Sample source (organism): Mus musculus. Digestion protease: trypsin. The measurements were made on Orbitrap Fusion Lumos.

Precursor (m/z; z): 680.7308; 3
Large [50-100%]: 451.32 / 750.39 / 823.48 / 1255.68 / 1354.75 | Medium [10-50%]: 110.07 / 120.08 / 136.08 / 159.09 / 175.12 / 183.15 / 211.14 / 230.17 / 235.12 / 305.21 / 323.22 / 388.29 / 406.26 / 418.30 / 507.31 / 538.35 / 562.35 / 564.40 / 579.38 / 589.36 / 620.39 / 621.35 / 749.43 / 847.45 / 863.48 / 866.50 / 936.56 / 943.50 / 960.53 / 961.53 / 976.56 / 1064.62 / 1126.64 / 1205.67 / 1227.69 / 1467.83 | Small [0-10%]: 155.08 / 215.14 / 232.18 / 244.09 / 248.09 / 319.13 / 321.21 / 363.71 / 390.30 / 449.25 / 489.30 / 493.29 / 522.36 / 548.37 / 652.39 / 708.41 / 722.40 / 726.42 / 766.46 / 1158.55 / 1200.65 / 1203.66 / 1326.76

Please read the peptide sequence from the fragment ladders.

In neutral form, the 3+ precursor at m/z 680.7308 has a mass of 2039.171 Da.

y series read C-terminus first; origin at water plus a proton (19.018):
y1 175.12: +156.10 = R
y? 589.36: +414.24 = an unread stretch
y? 726.42: +137.06 = H
y? 823.48: +97.06 = P
y? 936.56: +113.08 = L/I
y? 1064.62: +128.06 = Q
What remains between the final y ion and the whole peptide (MH+)? 975.56 = an unread stretch

With a proton (1.007) as the starting point, the b ladder from the N-terminus reads:
b1 406.26: +405.25 = T with the terminal +304.21
b2 507.31: +101.05 = T
b3 620.39: +113.08 = L/I
b4 749.43: +129.04 = E
b5 863.48: +114.05 = N
b6 976.56: +113.08 = L/I

Result: (+304.21)-TTLENLQLPH<414.24>R, incomplete where a mass is shown. Mass does not tell L from I, so L stands for either.

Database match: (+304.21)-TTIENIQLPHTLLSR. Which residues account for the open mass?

TLLS accounts for the 414.24 gap (calc. 414.248).
Peptide mass: 2039.170 Da (calculated).

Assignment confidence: almost certain, 99%
Fragment ions: [(175.12, "y1"), (589.36, "y5"), (726.42, "y6"), (363.71, "y6 2+"), (823.48, "y7"), (936.56, "y8"), (1064.62, "y9"), (406.26, "b1"), (507.31, "b2"), (620.39, "b3"), (749.43, "b4"), (863.48, "b5"), (976.56, "b6"), (708.41, "y6-H2O"), (489.30, "b2-H2O"), (449.25, "LPHT internal"), (110.07, "immonium H"), (305.21, "whole tag")]